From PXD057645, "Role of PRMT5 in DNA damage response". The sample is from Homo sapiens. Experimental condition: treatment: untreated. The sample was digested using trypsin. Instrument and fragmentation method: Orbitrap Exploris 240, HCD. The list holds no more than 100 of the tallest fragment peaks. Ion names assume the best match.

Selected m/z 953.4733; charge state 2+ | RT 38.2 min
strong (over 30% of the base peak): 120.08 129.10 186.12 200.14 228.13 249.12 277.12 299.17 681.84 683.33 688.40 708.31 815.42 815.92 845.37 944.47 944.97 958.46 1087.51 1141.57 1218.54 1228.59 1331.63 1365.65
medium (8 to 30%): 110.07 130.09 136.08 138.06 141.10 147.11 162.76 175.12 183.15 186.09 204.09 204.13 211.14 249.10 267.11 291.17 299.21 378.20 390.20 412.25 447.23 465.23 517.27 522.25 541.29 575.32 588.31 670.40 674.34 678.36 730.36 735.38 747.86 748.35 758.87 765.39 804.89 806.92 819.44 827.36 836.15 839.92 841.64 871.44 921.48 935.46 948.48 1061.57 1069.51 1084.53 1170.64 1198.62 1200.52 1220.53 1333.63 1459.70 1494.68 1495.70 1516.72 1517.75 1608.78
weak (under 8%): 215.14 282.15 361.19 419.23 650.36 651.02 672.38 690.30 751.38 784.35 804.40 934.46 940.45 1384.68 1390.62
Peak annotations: y1+ +K = 147.11, y2+ +G = 204.13, y3+ +S = 291.17, y4+ +S = 378.20, y5+ +S = 465.23, y6+ +G = 522.25, y8+ +GE = 708.31, y9+ +H = 845.37, y10+ +L = 958.46, y11+ +E = 1087.51, y12+ +M = 1218.54, y13+ +L = 1331.63, y14+ +K = 1459.70, y14++ = 730.36, y15+ +G = 1516.72, y15++ = 758.87, y16++ +L = 815.42, b2+ +FE = 277.12, b3+ +L = 390.20, b4+ +G = 447.23, b5+ +K = 575.32, b6+ +L = 688.40, b7+ +M = 819.44, b8+ +E = 948.48, b9+ +L = 1061.57, b10+ +H = 1198.62, b12+ +GE = 1384.68, y1-H2O+ = 129.10, y1-NH3+ = 130.09, y2-H2O+ = 186.12, y8-H2O+ = 690.30, y9-H2O+ = 827.36, y10-H2O+ = 940.45, y11-H2O+ = 1069.51, y12-H2O+ = 1200.52, y16-NH3++ = 806.92, y17-NH3++ = 871.44, b6-H2O+ = 670.40, a2+ = 249.12, a4+ = 419.23, a10+ = 1170.64, precursor-H2O++ = 944.47, precursor-NH3++ = 944.97, internal LGK = 299.21, imm(H) = 110.07, imm(F) = 120.08, y16++ 13C = 815.92
Candidate: FELGKLMELHGEGSSSGK
Confidence in the match: very strong
PTMs: none
Explained intensity: 59%
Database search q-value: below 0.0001
From protein: Small ribosomal subunit protein eS1 (RPS3A, P61247)
Protein positions: 223-240